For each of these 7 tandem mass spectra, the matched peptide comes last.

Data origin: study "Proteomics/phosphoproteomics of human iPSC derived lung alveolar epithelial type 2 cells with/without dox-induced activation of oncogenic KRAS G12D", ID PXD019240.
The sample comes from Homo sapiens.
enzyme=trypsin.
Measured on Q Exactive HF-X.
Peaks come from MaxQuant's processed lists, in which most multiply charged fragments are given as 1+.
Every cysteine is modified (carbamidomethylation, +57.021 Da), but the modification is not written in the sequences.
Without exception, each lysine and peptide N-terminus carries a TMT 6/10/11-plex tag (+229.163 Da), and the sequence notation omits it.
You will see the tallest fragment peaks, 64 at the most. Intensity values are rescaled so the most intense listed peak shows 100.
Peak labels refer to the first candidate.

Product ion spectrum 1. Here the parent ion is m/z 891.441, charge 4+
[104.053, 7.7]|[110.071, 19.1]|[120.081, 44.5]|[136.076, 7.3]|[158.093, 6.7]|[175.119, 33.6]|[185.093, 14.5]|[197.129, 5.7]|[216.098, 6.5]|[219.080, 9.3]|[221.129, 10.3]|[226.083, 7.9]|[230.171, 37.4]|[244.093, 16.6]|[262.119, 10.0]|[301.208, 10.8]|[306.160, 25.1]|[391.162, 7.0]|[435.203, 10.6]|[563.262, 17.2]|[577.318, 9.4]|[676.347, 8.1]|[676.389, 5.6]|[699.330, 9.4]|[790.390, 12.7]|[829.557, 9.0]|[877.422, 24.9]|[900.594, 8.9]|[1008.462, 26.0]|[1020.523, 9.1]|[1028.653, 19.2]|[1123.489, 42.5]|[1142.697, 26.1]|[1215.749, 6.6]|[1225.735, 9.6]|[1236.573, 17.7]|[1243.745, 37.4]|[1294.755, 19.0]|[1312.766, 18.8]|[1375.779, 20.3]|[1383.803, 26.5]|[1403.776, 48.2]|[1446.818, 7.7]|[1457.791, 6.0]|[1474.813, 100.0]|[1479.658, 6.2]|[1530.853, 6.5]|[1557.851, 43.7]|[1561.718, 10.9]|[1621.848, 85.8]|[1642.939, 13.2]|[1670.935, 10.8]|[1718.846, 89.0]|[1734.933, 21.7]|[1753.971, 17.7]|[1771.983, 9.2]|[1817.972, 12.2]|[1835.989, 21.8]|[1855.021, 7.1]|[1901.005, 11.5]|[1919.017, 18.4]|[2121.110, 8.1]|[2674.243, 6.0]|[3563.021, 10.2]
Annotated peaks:
ion	m/z
b9	1474.813
b10	1621.848
b8	1403.776
Imm-F	120.081
b10-CH4SO	1557.851
y9	1123.489
intact tag	230.171
b7	1243.745
y1	175.119
b6	1142.697
y8	1008.462
y2	306.160
y7	877.422
b12	1835.989
b11	1734.933
a8	1375.779
b5	1028.653
b13-H2O	1919.017
y10	1236.573
y4	563.262
internal NE	244.093
y6	790.390
b12-H2O	1817.972
b11-CH4SO	1670.935
y3	435.203
internal FN	262.119
b7-H2O	1225.735
internal AM(+15.99)	219.080
b12-CH4SO	1771.983
b3	829.557
b4	900.594
y5	676.347
internal NE-H2O	226.083
a9	1446.818
Imm-M	104.053
internal FNE	391.162
y1-NH3	158.093
a7	1215.749
internal NT	216.098
y12	1479.658
b9-NH3	1457.791
Ranking: {"LKEAQNTCAM(+15.99)LTTFNEIDMSNIQEMR": "99%"}
Modified residues: oxidation on M10
Monoisotopic mass: 3561.7341 Da
Cleavages seen: 21 of 25

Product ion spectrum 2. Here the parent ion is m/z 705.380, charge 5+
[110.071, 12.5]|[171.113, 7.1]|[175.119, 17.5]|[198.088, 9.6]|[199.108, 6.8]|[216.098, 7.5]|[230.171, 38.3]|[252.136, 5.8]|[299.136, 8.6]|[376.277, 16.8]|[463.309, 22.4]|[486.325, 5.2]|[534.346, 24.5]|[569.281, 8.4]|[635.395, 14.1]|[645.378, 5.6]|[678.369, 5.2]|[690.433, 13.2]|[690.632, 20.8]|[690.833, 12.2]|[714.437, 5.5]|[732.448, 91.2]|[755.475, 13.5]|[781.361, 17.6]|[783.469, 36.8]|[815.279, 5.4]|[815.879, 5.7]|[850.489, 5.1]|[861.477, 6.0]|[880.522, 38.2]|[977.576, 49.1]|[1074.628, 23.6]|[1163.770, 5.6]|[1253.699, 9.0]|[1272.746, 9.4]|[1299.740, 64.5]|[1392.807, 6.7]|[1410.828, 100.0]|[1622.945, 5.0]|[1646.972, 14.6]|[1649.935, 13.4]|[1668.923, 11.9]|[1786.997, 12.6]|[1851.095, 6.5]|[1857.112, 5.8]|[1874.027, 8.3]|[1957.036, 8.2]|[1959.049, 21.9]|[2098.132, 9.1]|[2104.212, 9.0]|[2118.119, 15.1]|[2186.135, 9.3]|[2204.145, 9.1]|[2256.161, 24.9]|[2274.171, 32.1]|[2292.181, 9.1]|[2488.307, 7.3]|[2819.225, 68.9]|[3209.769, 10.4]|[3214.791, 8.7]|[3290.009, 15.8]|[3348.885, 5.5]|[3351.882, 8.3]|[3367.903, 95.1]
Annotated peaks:
ion	m/z
y5	732.448
b10	1299.740
b7	977.576
intact tag	230.171
b6	880.522
b5	783.469
b21-NH3	2274.171
y3	534.346
b8	1074.628
y2	463.309
y1	376.277
y4	635.395
a5	755.475
b14	1649.935
b15	1786.997
Imm-H	110.071
internal TN-H2O	198.088
b20-H2O	2186.135
b20	2204.145
b16	1874.027
internal TN	216.098
internal PT-CO	171.113
internal PT	199.108
internal PPG	252.136
y5-H2O	714.437
Ranking: {"NRPSVPPPPQPPGVHSAGDSSLTNTAPTASK": "90%"}
Modified residues: only the fixed ones
Monoisotopic mass: 3521.8632 Da
Cleavages seen: 14 of 30

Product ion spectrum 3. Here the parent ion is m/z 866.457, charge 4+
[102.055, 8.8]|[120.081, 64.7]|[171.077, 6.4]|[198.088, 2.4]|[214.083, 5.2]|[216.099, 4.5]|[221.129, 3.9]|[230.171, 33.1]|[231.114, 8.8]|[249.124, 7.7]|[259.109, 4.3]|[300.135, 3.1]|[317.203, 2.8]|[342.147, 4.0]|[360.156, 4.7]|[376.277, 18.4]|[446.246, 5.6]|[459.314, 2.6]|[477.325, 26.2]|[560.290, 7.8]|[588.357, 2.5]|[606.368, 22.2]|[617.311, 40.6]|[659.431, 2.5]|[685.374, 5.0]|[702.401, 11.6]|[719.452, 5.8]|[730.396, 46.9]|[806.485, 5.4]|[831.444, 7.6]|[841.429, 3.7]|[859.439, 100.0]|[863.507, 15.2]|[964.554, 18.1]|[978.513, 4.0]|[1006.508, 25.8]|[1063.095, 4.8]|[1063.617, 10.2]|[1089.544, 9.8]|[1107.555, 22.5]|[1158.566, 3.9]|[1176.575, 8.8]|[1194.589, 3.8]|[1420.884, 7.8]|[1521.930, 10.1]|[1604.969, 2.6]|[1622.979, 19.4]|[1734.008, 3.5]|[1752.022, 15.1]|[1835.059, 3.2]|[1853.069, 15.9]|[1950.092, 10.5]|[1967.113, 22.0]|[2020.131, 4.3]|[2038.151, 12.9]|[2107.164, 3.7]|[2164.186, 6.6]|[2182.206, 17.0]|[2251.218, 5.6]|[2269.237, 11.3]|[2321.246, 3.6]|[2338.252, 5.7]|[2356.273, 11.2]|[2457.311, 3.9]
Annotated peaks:
ion	m/z
b6	859.439
Imm-F	120.081
b5	730.396
b4	617.311
intact tag	230.171
y2	477.325
b7	1006.508
b8	1107.555
y3	606.368
y14	1967.113
y11	1622.979
y1	376.277
y7	964.554
y17	2182.206
y13	1853.069
y6	863.507
y12	1752.022
y15	2038.151
a5	702.401
y18	2269.237
y19	2356.273
y14-NH3	1950.092
y8	1063.617
y10	1521.930
b8-H2O	1089.544
b9-H2O	1176.575
Imm-E	102.055
internal FT-H2O	231.114
y9	1420.884
b3	560.290
internal FT	249.124
a6	831.444
y17-H2O	2164.186
y4	719.452
y19-H2O	2338.252
y18-H2O	2251.218
b2	446.246
y5	806.485
y16++	1063.095
internal NT	216.099
y15-H2O	2020.131
a7	978.513
y20	2457.311
internal FT-CO	221.129
b9	1194.589
b6-H2O	841.429
y16-H2O	2107.164
y12-H2O	1734.008
y13-H2O	1835.059
b1	317.203
y2-H2O	459.314
y11-H2O	1604.969
y3-H2O	588.357
internal TTKV	659.431
internal NT-H2O	198.088
Ranking: {"SENGLEFTSSGSANTETTKVTGSLETK": "99%"}
Modified residues: only the fixed ones
Monoisotopic mass: 3461.7982 Da
Cleavages seen: 26 of 26

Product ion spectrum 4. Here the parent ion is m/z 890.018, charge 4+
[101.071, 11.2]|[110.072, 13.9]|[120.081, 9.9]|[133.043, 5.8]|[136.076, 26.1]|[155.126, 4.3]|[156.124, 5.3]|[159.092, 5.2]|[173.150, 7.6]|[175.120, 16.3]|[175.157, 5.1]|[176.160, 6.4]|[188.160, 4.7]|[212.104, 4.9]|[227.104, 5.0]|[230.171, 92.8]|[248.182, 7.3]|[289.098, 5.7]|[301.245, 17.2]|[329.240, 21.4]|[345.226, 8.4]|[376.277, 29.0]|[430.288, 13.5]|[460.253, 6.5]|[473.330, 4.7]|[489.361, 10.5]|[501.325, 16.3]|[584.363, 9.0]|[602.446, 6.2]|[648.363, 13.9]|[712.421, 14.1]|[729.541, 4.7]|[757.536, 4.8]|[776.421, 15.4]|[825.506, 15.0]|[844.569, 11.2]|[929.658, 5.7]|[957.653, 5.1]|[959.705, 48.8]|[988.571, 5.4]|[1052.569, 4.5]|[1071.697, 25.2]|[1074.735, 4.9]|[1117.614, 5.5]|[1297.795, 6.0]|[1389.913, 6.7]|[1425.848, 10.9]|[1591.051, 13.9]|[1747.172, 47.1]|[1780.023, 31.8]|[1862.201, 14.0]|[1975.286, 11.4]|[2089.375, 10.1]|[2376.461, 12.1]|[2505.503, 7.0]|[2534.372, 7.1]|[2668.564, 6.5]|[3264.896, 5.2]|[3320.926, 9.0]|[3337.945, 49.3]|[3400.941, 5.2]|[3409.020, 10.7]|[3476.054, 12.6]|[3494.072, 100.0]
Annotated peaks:
ion	m/z
intact tag	230.171
y4	959.705
y9	1747.172
y1	376.277
Imm-Y	136.076
b1	329.240
a1	301.245
b3	501.325
b5	776.421
b6-CH4SO	825.506
b5-CH4SO	712.421
y10	1862.201
b4	648.363
b2	430.288
y14	2376.461
y11	1975.286
Imm-Q	101.071
y2	489.361
b4-CH4SO	584.363
b18-CH4SO	2534.372
y15	2505.503
y8	1389.913
y16	2668.564
y3	602.446
Imm-C(cam)	133.043
b8-CH4SO	1117.614
b7-CH4SO	988.571
y5	1074.735
a3	473.330
b7	1052.569
Ranking: {"VTAM(+15.99)QLYECQLIDKTTLDKLLK": "99%"}
Modified residues: oxidation on M4
Monoisotopic mass: 3556.0431 Da
Cleavages seen: 17 of 21

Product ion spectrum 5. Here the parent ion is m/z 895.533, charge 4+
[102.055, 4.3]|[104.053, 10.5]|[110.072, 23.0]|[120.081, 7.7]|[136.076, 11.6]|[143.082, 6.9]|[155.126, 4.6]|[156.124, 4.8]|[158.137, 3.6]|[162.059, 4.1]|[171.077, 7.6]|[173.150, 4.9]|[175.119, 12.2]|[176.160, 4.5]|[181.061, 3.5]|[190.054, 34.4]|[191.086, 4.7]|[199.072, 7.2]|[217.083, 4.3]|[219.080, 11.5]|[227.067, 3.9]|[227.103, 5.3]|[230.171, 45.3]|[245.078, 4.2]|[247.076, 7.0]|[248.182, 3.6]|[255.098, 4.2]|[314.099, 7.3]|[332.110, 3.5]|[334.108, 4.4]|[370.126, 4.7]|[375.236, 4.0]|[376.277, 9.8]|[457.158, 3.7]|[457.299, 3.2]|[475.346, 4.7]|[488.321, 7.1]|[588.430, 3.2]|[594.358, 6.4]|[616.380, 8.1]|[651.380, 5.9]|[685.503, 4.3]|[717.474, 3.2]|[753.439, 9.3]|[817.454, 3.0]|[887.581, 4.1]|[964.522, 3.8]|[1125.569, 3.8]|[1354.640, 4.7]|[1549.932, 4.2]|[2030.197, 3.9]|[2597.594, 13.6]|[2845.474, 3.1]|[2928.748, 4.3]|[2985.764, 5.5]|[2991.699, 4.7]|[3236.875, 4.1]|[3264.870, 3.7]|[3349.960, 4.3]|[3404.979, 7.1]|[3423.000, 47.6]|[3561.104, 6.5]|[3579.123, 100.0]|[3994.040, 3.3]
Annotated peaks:
ion	m/z
parent	3579.123
intact tag	230.171
Imm-H	110.072
y17	2597.594
y1	376.277
Imm-F	120.081
b4	594.358
b5	651.380
y21	2985.764
b22	2991.699
y2	475.346
Imm-E	102.055
y20	2928.748
b11	1549.932
y6	887.581
y24	3236.875
y14	2030.197
b8-H2O	964.522
y3	588.430
y4	717.474
b3	457.299
b7-H2O	817.454
Ranking: {"LGGHGPSFPLKGITEQQKEGLEIVK": "90%"}
Modified residues: only the fixed ones
Monoisotopic mass: 3578.1007 Da
Cleavages seen: 11 of 24

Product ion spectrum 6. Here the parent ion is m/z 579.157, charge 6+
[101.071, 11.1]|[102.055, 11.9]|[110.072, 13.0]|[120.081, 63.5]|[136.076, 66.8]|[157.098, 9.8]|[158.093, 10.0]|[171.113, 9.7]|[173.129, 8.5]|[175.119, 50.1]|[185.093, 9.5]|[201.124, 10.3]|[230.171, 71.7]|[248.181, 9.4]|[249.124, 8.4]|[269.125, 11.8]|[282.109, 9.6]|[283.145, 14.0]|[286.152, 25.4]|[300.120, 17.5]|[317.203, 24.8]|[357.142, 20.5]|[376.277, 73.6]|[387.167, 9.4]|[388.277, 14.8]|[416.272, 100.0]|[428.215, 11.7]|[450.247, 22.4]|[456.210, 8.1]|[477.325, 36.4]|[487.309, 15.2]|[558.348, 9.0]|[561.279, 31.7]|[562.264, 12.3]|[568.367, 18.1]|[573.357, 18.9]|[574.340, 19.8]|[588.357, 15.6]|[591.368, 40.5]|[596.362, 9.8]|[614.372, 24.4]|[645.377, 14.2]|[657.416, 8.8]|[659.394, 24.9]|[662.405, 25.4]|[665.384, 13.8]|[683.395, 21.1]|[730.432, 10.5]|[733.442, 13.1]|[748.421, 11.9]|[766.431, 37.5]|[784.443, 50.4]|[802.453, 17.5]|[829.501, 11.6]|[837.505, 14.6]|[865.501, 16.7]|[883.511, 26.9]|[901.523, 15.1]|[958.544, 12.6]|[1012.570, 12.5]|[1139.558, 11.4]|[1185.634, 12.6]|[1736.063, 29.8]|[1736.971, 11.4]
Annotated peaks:
ion	m/z
b2	416.272
y1	376.277
intact tag	230.171
Imm-Y	136.076
Imm-F	120.081
b6-H2O	784.443
y3	591.368
y2	477.325
b7-H2O	883.511
y4	662.405
internal ATEK	659.394
b1	317.203
b4	614.372
b5-H2O	683.395
internal PSDG	357.142
y3-NH3	574.340
y3-H2O	573.357
internal PSD	300.120
b6	802.453
internal TEK	588.357
internal EK	487.309
b7	901.523
a2	388.277
y4-NH3	645.377
y5	733.442
y7-NH3	958.544
Imm-E	102.055
y6-NH3	829.501
internal TV	201.124
internal GV	157.098
b4-H2O	596.362
internal VA	171.113
internal PSD-H2O	282.109
internal PS	185.093
internal EKA	558.348
internal EKAV	657.416
internal TV-CO	173.129
internal PSDGV	456.210
Ranking: {"SVPTSTVFYPSDGVATEKAVELAANTK": "90%"}
Modified residues: only the fixed ones
Monoisotopic mass: 3468.8961 Da
Cleavages seen: 10 of 26

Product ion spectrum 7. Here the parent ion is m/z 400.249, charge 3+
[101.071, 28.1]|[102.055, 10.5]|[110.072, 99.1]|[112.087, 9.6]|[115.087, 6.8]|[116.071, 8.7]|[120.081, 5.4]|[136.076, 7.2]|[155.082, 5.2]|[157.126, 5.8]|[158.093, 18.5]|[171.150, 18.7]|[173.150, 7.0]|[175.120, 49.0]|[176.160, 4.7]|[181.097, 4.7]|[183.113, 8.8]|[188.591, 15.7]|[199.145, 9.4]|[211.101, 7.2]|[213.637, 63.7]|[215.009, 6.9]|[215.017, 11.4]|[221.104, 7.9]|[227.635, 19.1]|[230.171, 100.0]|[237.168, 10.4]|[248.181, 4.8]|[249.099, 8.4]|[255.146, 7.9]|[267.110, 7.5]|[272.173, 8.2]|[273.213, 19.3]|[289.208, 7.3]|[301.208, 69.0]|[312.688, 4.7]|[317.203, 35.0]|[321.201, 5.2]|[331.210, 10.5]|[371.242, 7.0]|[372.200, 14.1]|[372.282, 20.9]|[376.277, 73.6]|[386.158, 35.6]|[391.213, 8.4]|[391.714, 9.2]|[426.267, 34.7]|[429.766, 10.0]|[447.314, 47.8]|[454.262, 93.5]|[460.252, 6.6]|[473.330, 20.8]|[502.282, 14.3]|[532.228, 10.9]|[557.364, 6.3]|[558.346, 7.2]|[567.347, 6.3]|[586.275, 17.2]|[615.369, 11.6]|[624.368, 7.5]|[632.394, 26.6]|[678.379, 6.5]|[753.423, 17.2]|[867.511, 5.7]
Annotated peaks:
ion	m/z
intact tag	230.171
Imm-H	110.072
b2	454.262
y1	376.277
y2	447.314
b1	317.203
a2	426.267
Imm-Q	101.071
y4	632.394
b2++	227.635
y4-NH3	615.369
b4	624.368
a1	289.208
y3-NH3	558.346
b3	567.347
y3-H2O	557.364
b4++	312.688
Ranking: {"SHLGQAK": "98%"}
Modified residues: only the fixed ones
Monoisotopic mass: 1197.7236 Da
Cleavages seen: 6 of 6